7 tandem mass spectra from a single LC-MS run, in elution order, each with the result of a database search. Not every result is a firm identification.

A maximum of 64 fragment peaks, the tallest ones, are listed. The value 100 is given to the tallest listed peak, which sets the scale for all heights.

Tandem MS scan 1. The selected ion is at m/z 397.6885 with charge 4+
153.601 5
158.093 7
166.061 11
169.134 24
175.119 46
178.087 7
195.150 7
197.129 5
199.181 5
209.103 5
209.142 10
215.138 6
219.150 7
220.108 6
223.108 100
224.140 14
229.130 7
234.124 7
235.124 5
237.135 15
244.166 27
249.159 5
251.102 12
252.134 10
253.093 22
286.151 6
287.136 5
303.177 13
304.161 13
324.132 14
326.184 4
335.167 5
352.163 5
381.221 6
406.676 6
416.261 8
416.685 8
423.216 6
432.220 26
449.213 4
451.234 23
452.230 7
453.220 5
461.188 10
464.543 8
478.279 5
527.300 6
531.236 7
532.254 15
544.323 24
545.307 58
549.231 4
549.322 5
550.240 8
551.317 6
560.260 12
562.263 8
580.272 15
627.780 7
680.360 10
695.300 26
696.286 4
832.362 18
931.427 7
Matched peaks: 175.12 -> y1, 304.16 -> y2, 451.23 -> y3, 580.27 -> y4, 695.30 -> y5, 832.36 -> y6, 416.69 -> y6++, 931.43 -> y7, 627.78 -> y10++, 464.54 -> y11+++, 197.13 -> b2, 449.21 -> b4, 158.09 -> y1-NH3, 286.15 -> y2-H2O, 287.14 -> y2-NH3, 562.26 -> y4-H2O, 560.26 -> b10-H2O++, 169.13 -> a2, 324.13 -> int. HDA, 352.16 -> int. VHD, 461.19 -> int. HDAH
Proposed peptides:
  PVHDAHVHDEFER: 0.99
Calculated monoisotopic mass: 1586.7226 Da
Explained intensity: 34%
Residues the ladder does not order: P1-V2, A5-H6

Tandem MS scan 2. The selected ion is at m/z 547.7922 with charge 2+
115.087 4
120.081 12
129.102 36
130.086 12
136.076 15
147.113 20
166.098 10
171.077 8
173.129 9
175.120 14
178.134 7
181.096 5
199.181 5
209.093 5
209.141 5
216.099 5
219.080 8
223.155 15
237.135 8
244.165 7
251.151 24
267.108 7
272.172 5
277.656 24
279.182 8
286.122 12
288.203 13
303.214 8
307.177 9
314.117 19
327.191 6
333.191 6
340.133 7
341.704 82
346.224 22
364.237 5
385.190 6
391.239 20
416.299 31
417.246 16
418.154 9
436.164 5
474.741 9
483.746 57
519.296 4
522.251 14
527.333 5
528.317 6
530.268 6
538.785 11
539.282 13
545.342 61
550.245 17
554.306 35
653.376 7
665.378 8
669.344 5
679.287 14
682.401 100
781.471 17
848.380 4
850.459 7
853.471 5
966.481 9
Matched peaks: 147.11 -> y1, 303.21 -> y2, 416.30 -> y3, 545.34 -> y4, 682.40 -> y5, 341.70 -> y5++, 781.47 -> y6, 391.24 -> y6++, 314.12 -> b3, 550.25 -> b5, 679.29 -> b6, 474.74 -> b8++, 129.10 -> y1-H2O, 130.09 -> y1-NH3, 527.33 -> y4-H2O, 528.32 -> y4-NH3, 665.38 -> y5-NH3, 333.19 -> y5-NH3++, 286.12 -> a3, 522.25 -> a5, 538.79 -> precursor-H2O++, 539.28 -> precursor-NH3++, 209.14 -> int. VH-CO, 237.14 -> int. VH, 267.11 -> int. HE
Proposed peptides:
  C[Pyro-carbamidomethyl]GLVHELRK: 0.70

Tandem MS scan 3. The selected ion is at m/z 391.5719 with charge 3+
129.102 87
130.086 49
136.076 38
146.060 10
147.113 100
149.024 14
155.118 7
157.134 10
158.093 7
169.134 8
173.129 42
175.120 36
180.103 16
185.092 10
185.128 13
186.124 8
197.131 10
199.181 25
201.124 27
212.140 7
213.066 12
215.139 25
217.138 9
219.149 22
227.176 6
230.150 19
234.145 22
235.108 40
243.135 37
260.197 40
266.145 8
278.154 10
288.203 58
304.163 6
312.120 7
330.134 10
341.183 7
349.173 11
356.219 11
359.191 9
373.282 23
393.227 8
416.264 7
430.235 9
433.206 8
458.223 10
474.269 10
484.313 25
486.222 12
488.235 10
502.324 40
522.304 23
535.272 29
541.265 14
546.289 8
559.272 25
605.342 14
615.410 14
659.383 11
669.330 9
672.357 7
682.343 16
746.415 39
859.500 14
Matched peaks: 175.12 -> y1, 288.20 -> y2, 474.27 -> y4, 659.38 -> y5, 746.42 -> y6, 859.50 -> y7, 201.12 -> b2, 158.09 -> y1-NH3, 173.13 -> a2
Proposed peptides:
  ISLISK[Carbamidomethyl]ADIR: 0.75

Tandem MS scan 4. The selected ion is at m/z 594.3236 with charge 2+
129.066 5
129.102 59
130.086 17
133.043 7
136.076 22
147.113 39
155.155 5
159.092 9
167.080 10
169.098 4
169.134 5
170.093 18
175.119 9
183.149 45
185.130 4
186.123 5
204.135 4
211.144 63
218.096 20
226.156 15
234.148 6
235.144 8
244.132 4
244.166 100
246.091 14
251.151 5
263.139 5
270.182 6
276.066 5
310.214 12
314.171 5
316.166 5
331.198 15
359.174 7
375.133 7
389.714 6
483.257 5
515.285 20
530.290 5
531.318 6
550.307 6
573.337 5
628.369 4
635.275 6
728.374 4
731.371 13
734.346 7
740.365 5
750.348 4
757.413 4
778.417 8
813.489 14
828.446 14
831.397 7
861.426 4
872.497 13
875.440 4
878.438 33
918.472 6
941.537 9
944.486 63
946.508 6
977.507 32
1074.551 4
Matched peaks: 147.11 -> y1, 244.17 -> y2, 731.37 -> y6, 878.44 -> y7, 977.51 -> y8, 211.14 -> b2, 310.21 -> b3, 944.49 -> b8, 129.10 -> y1-H2O, 130.09 -> y1-NH3, 226.16 -> y2-H2O, 183.15 -> a2
Proposed peptides:
  [Delta:H(2)C(2)]-IAVFSERDPK: 0.80

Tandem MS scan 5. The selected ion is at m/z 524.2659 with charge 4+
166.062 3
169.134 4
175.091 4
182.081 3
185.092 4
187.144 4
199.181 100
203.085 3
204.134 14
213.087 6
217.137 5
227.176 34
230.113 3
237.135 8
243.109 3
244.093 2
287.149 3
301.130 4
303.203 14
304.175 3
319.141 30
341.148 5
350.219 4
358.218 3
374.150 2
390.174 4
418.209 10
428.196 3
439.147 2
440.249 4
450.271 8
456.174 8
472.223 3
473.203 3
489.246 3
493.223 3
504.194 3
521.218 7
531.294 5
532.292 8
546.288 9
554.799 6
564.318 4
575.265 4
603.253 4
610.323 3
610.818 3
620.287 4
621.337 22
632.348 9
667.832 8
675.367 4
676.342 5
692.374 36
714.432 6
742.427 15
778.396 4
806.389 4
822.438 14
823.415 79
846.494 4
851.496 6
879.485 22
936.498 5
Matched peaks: 182.08 -> y1, 319.14 -> y2, 418.21 -> y3, 531.29 -> y4, 632.35 -> y5, 489.25 -> y12+++, 304.18 -> b2, 532.29 -> b4, 742.43 -> b6, 879.49 -> b7, 440.25 -> b7++, 546.29 -> b9++, 610.32 -> b10++, 667.83 -> b11++, 301.13 -> y2-H2O, 287.15 -> b2-NH3, 714.43 -> a6, 851.50 -> a7, 341.15 -> int. PDQ, 350.22 -> int. LVH, 456.17 -> int. PDQD, 473.20 -> int. QDQT
Proposed peptides:
  FRVEPLHPDQDQTLVHY: 0.99
Calculated monoisotopic mass: 2093.0330 Da
Explained intensity: 28%
Residues the ladder does not order: F1-R2, V3-E4, P8-D9

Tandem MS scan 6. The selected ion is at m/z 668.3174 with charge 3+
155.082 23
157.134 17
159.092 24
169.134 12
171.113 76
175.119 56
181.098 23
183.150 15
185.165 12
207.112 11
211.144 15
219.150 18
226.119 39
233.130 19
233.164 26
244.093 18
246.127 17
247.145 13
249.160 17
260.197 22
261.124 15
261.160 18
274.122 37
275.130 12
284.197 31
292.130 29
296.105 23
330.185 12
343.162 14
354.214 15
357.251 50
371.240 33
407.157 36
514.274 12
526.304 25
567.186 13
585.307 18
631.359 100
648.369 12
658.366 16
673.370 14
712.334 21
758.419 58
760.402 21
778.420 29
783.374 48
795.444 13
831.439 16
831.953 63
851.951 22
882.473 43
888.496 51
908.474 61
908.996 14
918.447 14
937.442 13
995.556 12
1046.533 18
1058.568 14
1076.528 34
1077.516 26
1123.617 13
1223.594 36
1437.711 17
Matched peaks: 260.20 -> y2, 526.30 -> y4, 673.37 -> y5, 918.45 -> y7, 1076.53 -> y9, 1223.59 -> y10, 1437.71 -> y12, 783.37 -> y13++, 274.12 -> b2, 246.13 -> a2
Proposed peptides:
  IC[Carbamidomethyl]YQDVFGTNMFHELK picked at isotope +1: 0.90
Calculated monoisotopic mass: 2000.9125 Da
Explained intensity: 16%
Protein match: Ubiquitin-protein ligase E3A (101742545, A0A8R2AJC1)
Residues the ladder does not order: I1-C2, D5-V6, G8-T9, N10-M11, H13-E14, L15-K16

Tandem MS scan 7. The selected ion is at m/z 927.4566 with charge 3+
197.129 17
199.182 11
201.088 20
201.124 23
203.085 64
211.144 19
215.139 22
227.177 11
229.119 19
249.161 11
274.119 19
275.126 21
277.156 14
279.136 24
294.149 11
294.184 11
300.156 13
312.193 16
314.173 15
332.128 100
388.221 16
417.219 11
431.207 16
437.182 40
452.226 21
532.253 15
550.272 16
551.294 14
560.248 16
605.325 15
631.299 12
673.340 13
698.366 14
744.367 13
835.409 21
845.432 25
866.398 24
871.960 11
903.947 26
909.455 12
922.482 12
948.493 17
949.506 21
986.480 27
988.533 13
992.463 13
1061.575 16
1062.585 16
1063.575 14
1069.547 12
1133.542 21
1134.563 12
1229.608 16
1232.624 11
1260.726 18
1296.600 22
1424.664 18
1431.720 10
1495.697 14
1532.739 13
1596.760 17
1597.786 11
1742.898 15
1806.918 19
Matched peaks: 294.15 -> y2, 431.21 -> y3, 560.25 -> y4, 673.34 -> y5, 986.48 -> y9, 1133.54 -> y10, 1296.60 -> y11, 1424.66 -> y12, 1495.70 -> y13, 1596.76 -> y14, 1806.92 -> y16, 903.95 -> y16++, 203.09 -> b2, 332.13 -> b3, 744.37 -> b7, 922.48 -> y9-CH4SO, 1069.55 -> y10-CH4SO, 1742.90 -> y16-CH4SO, 294.18 -> int. PIT-H2O, 300.16 -> int. IAD, 312.19 -> int. PIT, 314.17 -> int. AEI
Proposed peptides:
  MAEIADLTGAPITAQYFGNAAIEHM[Oxidation]K picked at isotope +1: 0.99
Calculated monoisotopic mass: 2778.3357 Da
Explained intensity: 41%
Protein match: Sterol carrier protein 2 (SCPx, Q2QAJ8)
Residues the ladder does not order: M1-A2, I4-L7, T8-A10, P11-I12, G18-A21, M25-K26

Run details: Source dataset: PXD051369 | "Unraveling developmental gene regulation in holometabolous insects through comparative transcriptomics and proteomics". The sample was obtained from Bombyx mori. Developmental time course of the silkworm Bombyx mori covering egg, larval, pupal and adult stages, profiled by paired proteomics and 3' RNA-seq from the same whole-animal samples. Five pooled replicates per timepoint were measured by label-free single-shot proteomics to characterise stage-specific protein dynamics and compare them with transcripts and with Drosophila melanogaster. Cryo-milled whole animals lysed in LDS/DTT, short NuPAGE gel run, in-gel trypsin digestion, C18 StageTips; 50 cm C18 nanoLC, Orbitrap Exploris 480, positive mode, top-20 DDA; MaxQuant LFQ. Experimental condition: material: whole animal; time: egg, freshly laid (white); stage: egg. Enzyme: trypsin. The mass spectrometer used was Orbitrap Exploris 480, with HCD as the fragmentation method.